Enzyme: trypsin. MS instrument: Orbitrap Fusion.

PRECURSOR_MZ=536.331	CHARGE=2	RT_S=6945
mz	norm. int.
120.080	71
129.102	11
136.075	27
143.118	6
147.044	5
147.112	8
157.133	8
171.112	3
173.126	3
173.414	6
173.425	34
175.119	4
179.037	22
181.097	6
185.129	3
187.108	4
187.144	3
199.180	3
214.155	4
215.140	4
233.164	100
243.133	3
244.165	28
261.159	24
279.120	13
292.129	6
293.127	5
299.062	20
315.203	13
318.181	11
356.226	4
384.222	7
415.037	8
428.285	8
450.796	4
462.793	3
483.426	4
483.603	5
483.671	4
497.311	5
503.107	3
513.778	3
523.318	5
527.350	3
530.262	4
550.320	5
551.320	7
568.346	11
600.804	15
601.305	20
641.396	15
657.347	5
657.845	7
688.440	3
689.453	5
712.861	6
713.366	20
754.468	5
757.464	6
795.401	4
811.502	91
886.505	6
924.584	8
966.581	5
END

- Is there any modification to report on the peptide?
  Modifications to report: none.

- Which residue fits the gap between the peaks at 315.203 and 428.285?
  Gap: 113.082 | Match: leucine or isoleucine (L/I) | Residue mass: 113.084

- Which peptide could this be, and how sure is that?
  FLGLNVLAPK, probability 99%

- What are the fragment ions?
  imm F	120.080
y1-H2O	129.102
LG-CO internal	143.118
y1	147.112
LA-CO internal	157.133
LG internal	171.112
LA internal	185.129
a2	233.164
y2	244.165
b2	261.159
y3	315.203
b3	318.181
GLNV internal	384.222
y4	428.285
y9^2+	462.793
y5	527.350
y6	641.396
b7	757.464
y8	811.502
y9	924.584

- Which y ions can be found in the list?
  y1, y2, y3, y4, y5, y6, y8 and y9.

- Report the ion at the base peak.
  m/z 233.164, ion a2, the first 2 residues (FL), charge 1+, minus CO.

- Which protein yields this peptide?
  Polygalacturonase (Pectinase) (CLOSTASPAR_06732, C0DBS5, [Clostridium] asparagiforme), residues 258 to 267.

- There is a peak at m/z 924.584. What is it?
  The annotation at m/z 924.584 is y9, which stands for the last 9 residues (LGLNVLAPK), charge 1+.